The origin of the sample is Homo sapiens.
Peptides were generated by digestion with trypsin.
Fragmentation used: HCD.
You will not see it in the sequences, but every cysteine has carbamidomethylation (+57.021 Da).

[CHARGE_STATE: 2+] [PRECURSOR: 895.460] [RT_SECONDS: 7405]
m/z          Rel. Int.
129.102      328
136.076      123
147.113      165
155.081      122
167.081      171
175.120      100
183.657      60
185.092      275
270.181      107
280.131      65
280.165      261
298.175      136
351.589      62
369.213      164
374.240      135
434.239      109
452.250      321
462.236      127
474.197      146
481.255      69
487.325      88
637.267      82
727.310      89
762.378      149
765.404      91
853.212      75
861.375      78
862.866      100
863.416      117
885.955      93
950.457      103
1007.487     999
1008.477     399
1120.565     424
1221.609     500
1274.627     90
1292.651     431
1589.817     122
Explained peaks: 1007.487 (y9), 1221.609 (y11), 1292.651 (y12), 1120.565 (y10), 129.102 (y1-H2O), 185.092 (int PS), 280.165 (int PSI-H2O), 167.081 (int PS-H2O), 147.113 (y1), 369.213 (int APSI), 762.378 (y6), 298.175 (int PSI), 374.240 (y3), 1589.817 (y15), 863.416 (y7), 950.457 (y8), 885.955 (parent-H2O 2+), 765.404 (b8-NH3), 1274.627 (y12-H2O), 487.325 (y4), 280.131 (b3-NH3)
Likeliest peptide: QAPSIATIGSTCDLNLK isolated at M+1
How sure: high
Also possible: Q(deam)APSIATIGSTCDLNLK [very low]
Either deamidation, or the instrument picked a heavier isotope.
Chemical formula: C75H129N21O27S
Calculated monoisotopic mass: 1787.9087 Da
Cleavages seen: 11 of 16
Protein: Filamin-C (FLNC, Q14315)
Organism: Homo sapiens
Measured neutral mass: 1788.905 Da (M+1 peak)